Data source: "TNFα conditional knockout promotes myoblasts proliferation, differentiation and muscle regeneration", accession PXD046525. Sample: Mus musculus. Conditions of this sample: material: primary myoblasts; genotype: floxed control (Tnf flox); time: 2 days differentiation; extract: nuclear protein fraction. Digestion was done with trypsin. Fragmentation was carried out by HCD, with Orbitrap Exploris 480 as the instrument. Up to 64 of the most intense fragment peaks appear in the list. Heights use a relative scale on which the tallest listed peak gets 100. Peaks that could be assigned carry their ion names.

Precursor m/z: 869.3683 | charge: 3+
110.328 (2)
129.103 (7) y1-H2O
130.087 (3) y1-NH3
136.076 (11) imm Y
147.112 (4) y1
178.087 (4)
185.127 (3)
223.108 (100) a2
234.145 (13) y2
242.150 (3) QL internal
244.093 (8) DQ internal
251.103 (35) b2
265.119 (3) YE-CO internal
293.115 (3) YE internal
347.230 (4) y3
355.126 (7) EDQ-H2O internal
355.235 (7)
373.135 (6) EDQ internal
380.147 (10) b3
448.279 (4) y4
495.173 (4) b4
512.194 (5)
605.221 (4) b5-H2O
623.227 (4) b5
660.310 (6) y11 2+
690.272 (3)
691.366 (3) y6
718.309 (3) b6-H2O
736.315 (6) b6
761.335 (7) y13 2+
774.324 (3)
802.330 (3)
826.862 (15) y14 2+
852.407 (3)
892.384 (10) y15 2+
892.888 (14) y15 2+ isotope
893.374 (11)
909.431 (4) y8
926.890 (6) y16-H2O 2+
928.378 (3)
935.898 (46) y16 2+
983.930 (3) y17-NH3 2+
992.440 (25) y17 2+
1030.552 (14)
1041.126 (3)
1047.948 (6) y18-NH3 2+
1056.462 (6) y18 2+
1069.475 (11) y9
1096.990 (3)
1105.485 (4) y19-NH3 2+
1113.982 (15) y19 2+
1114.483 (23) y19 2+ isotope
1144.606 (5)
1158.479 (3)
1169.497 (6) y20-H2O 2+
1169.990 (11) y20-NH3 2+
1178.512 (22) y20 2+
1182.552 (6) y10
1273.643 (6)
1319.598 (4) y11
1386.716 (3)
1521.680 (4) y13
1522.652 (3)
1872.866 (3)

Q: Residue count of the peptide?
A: Residues: 22.

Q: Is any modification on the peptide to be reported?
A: Yes - carbamidomethylation on C14.

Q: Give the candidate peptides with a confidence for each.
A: SYEDQLSMMSDHLC[+57.0215]SMNETLSK
Certainty: 0.99

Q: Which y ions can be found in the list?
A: y1, y2, y3, y4, y6, y8, y9, y10, y11, y13, y14, y15, y16, y17, y18, y19 and y20.

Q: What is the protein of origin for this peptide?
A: Protein phosphatase 1 regulatory subunit 21 (Ppp1r21, Q3TDD9), residues 737 to 758.